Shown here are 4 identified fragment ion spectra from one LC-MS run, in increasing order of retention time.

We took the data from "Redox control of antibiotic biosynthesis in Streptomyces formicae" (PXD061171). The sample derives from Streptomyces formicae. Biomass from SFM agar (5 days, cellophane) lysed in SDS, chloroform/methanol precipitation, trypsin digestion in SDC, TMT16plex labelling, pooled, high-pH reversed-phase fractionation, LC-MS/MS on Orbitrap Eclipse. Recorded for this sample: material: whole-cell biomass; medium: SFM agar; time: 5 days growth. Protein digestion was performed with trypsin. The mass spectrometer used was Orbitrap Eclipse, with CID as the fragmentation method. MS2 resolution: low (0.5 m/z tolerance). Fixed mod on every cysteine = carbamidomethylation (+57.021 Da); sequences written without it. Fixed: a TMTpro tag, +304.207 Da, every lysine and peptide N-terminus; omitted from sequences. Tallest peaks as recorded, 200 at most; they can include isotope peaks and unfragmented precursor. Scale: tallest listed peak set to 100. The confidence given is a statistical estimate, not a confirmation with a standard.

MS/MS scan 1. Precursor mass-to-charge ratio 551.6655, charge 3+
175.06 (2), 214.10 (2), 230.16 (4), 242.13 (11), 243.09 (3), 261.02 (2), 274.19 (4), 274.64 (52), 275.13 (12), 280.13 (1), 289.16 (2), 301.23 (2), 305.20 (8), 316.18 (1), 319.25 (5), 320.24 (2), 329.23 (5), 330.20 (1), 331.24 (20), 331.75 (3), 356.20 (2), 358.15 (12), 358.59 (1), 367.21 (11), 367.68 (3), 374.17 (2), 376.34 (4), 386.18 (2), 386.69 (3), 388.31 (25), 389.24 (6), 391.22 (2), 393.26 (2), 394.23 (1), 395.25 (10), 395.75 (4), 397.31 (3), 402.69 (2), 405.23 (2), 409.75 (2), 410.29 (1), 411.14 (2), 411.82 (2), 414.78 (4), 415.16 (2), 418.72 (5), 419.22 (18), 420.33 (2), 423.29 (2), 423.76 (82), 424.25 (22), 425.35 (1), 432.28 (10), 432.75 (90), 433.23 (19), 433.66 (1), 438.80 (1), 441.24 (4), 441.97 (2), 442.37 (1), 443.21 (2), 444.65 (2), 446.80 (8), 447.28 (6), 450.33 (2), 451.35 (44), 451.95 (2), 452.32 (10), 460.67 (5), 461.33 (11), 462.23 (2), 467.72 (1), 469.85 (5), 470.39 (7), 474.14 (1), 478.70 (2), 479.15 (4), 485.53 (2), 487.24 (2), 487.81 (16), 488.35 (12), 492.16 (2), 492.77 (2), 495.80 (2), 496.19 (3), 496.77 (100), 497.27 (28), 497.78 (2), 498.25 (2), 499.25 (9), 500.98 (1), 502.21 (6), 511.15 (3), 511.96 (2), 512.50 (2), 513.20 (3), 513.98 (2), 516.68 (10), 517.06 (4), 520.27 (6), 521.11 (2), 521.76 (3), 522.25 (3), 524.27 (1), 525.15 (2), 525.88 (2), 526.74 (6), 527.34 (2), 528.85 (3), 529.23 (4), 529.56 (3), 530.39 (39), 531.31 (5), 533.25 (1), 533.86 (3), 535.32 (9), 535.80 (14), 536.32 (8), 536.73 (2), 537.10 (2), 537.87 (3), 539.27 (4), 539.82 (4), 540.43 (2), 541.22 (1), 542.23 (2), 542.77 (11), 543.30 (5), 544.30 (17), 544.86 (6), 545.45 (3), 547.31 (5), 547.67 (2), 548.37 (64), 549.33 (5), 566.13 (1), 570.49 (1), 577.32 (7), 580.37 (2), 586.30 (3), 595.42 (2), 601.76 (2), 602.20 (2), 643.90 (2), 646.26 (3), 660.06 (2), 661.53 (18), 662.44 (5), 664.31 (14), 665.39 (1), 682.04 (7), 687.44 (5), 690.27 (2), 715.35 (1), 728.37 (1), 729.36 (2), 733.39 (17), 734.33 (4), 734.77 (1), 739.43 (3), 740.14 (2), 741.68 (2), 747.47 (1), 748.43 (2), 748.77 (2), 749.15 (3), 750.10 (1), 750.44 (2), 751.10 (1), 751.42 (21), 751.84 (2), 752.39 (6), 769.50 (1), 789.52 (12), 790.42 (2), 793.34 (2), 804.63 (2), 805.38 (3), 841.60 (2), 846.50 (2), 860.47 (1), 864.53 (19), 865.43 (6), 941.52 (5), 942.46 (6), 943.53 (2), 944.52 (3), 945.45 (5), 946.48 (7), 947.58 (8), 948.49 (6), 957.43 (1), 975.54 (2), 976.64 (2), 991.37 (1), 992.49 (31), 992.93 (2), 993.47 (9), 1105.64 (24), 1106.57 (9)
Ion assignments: 451.35 (y(1) +K), 548.37 (y(2) +P), 274.64 (y(2)(2+)), 661.53 (y(3) +L), 331.24 (y(3)(2+)), 789.52 (y(4) +Q), 395.25 (y(4)(2+)), 419.22 (b(1) +N), 520.27 (b(2) +T), 577.32 (b(3) +G), 664.31 (b(4) +S), 751.42 (b(5) +S), 864.53 (b(6) +L), 432.75 (b(6)(2+)), 992.49 (b(7) +Q), 496.77 (b(7)(2+)), 1105.64 (b(8) +L), 530.39 (y(2)-H2O), 733.39 (b(5)-H2O), 367.21 (b(5)-H2O(2+)), 423.76 (b(6)-H2O(2+)), 487.81 (b(7)-H2O(2+)), 544.30 (b(8)-H2O(2+)), 420.33 (b(1) 13C), 521.11 (b(2) 13C), 662.44 (y(3) 13C), 665.39 (b(4) 13C), 790.42 (y(4) 13C), 865.43 (b(6) 13C), 1106.57 (b(8) 13C)
ID: NTGSSLQLPK
Probability correct: 0.99

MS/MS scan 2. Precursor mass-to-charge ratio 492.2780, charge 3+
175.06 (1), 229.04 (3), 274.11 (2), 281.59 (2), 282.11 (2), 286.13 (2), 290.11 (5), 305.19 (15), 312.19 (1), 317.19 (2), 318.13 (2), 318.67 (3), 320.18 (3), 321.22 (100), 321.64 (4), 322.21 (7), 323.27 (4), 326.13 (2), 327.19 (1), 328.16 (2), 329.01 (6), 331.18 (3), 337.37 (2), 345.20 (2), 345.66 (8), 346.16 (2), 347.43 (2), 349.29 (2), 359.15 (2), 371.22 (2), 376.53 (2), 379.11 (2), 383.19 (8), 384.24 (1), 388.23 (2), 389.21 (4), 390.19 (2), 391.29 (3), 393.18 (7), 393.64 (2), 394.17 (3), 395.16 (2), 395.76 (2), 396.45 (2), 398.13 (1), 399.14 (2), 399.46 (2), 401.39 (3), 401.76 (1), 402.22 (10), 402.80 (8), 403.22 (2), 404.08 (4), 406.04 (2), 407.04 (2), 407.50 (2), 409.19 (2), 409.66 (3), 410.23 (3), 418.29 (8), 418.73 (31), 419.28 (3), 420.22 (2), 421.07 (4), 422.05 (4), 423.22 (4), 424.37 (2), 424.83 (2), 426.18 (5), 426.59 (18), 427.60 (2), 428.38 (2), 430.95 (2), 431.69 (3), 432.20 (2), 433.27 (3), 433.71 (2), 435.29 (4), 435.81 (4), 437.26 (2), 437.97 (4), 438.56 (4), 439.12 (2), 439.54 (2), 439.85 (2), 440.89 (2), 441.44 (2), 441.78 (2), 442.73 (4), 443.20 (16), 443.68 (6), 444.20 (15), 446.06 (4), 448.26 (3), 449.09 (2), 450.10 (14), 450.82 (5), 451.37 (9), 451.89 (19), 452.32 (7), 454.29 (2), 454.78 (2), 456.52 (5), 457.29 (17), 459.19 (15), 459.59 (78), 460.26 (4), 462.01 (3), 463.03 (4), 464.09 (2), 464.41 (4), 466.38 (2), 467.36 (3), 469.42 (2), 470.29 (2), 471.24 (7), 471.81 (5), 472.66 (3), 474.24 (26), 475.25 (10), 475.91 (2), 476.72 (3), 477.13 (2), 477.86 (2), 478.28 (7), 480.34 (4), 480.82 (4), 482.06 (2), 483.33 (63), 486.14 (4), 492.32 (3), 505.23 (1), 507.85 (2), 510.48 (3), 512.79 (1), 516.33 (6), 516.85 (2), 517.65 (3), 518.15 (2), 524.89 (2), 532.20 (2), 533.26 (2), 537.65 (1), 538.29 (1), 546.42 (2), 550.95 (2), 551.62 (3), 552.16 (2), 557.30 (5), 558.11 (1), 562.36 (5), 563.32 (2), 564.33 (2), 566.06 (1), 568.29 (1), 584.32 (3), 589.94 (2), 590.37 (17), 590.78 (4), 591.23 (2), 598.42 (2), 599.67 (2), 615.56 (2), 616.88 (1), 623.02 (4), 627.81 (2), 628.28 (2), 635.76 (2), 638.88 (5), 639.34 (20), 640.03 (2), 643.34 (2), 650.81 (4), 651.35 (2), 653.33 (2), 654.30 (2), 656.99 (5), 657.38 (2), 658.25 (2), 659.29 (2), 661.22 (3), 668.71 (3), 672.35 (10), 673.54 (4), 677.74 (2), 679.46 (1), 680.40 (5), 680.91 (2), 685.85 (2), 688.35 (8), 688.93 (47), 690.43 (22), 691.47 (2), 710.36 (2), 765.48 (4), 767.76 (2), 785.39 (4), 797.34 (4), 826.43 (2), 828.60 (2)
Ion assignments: 672.35 (y(6)), 457.29 (y(8)(2+) +QL), 562.36 (b(3) +GTV), 690.43 (b(4) +Q), 402.22 (b(5)(2+) +L), 459.59 (b(6)(2+) +D), 563.32 (b(3) 13C), 673.54 (y(6) 13C), 691.47 (b(4) 13C)
ID: GTVQLDLDPGR
Probability correct: 0.90

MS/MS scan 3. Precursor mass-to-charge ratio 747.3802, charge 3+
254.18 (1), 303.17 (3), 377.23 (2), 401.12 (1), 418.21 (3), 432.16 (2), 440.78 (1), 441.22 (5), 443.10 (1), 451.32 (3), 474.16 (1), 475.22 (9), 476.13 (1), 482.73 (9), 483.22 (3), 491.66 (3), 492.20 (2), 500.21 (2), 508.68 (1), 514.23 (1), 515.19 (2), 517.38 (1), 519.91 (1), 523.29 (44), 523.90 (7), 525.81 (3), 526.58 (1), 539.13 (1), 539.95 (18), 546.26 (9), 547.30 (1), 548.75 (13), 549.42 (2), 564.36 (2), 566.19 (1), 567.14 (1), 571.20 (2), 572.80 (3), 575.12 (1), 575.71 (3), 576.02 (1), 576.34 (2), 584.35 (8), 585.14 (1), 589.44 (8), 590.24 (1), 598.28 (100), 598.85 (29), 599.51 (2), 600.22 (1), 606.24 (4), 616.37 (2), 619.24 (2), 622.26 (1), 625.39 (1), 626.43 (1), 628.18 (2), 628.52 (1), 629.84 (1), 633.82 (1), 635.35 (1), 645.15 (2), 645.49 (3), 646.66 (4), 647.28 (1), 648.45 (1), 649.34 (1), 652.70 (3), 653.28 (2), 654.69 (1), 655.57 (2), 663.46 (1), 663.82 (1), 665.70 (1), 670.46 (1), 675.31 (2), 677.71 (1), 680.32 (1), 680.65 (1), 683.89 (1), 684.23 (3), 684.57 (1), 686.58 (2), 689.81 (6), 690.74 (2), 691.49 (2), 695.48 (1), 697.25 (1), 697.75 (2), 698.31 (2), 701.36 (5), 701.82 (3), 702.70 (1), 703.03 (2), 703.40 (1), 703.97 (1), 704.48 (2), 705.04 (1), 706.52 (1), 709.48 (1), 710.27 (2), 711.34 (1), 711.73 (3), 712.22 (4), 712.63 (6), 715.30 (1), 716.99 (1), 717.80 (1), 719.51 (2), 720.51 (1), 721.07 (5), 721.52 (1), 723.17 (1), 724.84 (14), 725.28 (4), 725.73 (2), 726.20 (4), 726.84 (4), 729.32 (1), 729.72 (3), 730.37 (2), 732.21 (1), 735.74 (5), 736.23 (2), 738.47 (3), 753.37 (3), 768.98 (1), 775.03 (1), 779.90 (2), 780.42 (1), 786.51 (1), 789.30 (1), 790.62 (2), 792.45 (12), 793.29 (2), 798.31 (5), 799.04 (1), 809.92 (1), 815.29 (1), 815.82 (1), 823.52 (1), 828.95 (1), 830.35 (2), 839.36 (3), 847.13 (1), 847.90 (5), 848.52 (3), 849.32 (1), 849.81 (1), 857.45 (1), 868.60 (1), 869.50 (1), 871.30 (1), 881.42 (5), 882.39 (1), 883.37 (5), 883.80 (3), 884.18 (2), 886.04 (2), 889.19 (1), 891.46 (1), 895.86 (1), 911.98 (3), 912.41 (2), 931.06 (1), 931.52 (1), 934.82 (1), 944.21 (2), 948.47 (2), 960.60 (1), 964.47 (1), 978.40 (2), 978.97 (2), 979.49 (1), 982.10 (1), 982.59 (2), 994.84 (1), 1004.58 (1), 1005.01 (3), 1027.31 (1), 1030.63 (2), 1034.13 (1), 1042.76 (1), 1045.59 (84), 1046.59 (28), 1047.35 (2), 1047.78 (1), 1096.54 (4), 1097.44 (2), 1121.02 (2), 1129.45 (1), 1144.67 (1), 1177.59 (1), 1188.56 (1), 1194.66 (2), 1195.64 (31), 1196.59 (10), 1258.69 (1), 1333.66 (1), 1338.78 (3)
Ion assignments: 303.17 (y(3) +AGR), 418.21 (y(4) +D), 475.22 (y(5) +G), 546.26 (y(6) +A), 645.49 (y(7) +V), 792.45 (y(8) +F), 1045.59 (y(11) +PGV), 523.29 (y(11)(2+)), 572.80 (y(12)(2+) +V), 606.24 (b(3) +DAD), 753.37 (b(4) +F), 881.42 (b(5) +Q), 982.59 (b(6) +T), 1096.54 (b(7) +N), 548.75 (b(7)(2+)), 1195.64 (b(8) +V), 598.28 (b(8)(2+)), 724.84 (b(11)(2+) +PGV), 911.98 (b(15)(2+)), 1005.01 (b(17)(2+) +DA), 476.13 (y(5) 13C), 547.30 (y(6) 13C), 793.29 (y(8) 13C), 882.39 (b(5) 13C), 1046.59 (y(11) 13C), 1097.44 (b(7) 13C), 1196.59 (b(8) 13C)
ID: DADFQTNVPGVFVAGDAGR
Probability correct: 0.99

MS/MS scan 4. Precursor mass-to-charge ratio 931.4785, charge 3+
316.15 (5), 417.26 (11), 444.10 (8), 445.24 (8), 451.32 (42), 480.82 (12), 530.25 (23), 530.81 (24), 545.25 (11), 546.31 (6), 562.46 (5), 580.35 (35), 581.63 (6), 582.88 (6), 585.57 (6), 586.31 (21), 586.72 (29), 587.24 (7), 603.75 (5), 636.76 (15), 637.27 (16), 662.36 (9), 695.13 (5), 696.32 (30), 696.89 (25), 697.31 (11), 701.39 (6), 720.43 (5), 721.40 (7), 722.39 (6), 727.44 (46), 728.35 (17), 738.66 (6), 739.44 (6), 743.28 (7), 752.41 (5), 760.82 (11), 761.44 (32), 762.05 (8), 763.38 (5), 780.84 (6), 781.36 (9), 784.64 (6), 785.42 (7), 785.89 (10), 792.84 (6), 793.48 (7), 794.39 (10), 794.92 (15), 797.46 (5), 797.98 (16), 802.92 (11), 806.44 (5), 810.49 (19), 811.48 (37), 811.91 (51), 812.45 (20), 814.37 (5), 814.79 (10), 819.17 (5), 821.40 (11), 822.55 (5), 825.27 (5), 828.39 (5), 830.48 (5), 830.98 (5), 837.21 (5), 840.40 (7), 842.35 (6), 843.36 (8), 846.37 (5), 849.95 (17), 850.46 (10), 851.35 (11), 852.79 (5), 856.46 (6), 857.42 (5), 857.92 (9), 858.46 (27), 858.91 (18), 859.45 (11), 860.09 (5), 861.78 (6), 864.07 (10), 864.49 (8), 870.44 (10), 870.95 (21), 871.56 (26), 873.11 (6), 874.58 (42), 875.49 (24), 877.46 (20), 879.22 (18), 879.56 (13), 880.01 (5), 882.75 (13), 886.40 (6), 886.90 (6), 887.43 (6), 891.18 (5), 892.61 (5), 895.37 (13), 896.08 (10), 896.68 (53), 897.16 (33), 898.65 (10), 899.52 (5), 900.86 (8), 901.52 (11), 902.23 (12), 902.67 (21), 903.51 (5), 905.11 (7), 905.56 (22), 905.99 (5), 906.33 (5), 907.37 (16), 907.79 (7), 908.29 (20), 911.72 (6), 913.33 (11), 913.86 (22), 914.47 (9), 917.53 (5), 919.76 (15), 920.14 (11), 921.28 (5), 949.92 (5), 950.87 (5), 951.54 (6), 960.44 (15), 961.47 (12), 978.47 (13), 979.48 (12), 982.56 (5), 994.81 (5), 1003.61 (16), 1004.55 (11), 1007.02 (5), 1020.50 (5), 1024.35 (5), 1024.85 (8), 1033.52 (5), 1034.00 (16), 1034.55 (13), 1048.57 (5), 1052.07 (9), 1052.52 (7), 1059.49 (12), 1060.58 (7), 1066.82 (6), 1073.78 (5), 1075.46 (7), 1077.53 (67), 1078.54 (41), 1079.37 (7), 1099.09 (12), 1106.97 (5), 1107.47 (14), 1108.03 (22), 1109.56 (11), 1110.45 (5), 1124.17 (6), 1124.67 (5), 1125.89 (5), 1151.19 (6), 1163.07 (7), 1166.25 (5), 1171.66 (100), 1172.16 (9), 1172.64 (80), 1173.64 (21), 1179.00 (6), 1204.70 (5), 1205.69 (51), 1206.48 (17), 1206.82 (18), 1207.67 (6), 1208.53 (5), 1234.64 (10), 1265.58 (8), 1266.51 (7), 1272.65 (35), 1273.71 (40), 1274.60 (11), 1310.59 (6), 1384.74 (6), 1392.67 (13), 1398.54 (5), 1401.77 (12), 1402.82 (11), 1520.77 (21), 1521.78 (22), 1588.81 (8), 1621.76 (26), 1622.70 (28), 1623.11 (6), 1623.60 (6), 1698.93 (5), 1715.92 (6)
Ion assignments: 451.32 (y(1) +K), 580.35 (y(2) +E), 727.44 (y(3) +F), 874.58 (y(4) +F), 1003.61 (y(5) +E), 1171.66 (y(7) +PA), 586.31 (y(7)(2+)), 1272.65 (y(8) +T), 1401.77 (y(9) +E), 794.39 (y(10)(2+) +W), 1715.92 (y(11) +Q), 858.46 (y(11)(2+)), 908.29 (y(12)(2+) +V), 662.36 (b(3) +DLE), 806.44 (b(5) +GS), 877.46 (b(6) +A), 978.47 (b(7) +T), 1077.53 (b(8) +V), 1205.69 (b(9) +Q), 696.32 (b(10)(2+) +W), 1520.77 (b(11) +E), 760.82 (b(11)(2+)), 1621.76 (b(12) +T), 811.48 (b(12)(2+)), 895.37 (b(14)(2+) +PA), 1034.00 (b(16)(2+) +EF), 856.46 (y(4)-H2O), 960.44 (b(15)(2+) or b(7)-H2O), 728.35 (y(3) 13C), 875.49 (y(4) 13C), 1004.55 (y(5) 13C), 1078.54 (b(8) 13C), 1402.82 (y(9) 13C), 1521.78 (b(11) 13C), 1622.70 (b(12) 13C)
ID: DLEGSATVQWETPAEFFEK
Probability correct: 0.99